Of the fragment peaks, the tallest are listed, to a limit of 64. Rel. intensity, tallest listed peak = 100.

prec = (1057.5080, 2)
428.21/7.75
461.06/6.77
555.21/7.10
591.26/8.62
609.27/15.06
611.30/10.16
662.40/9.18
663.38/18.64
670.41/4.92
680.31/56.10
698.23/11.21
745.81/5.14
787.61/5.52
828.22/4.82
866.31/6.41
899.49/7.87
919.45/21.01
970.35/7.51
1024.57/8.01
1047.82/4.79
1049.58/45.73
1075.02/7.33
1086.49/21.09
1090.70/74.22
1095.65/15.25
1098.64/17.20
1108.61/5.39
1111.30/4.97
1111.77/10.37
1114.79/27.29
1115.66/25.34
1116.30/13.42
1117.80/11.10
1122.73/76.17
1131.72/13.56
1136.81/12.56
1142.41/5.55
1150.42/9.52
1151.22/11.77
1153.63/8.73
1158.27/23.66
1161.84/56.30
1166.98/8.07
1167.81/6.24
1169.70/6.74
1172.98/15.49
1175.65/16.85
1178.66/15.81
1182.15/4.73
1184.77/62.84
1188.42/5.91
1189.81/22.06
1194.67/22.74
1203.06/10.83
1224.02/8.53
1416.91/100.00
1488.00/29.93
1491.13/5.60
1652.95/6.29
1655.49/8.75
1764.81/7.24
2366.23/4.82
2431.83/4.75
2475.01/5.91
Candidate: TGSAFYAPASAAVEMAESILK (probable)
Mods: none
Calculated monoisotopic mass: 2113.0402 Da
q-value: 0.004
From protein: Malate dehydrogenase (mdh1, A0A975BMF4)
Observed mass: 2113.001 Da
Order not fixed by the main ion series: T1-A4, F5-Y6, P8-S10, E14-K21
Ions assigned: y14 at 1416.91, y10 at 1090.70, y11 at 1161.84, b7-18 at 680.31, y15 at 1488.00, b13 at 1194.67, b12 at 1095.65, b6-18 at 609.27, b11 at 1024.57, y17^2 at 899.49, a7 at 670.41

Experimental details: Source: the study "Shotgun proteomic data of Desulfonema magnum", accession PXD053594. The sample derives from Desulfonema magnum str. Montpellier. Conditions of this sample: material: cells; medium: 3-phenylpropanoate; extract: whole-cell lysate, in-solution tryptic digest (shotgun). The protease here was trypsin. The instrument was Bruker Daltonics amaZon series. Fragment masses are of low resolution, good to about 0.5 m/z.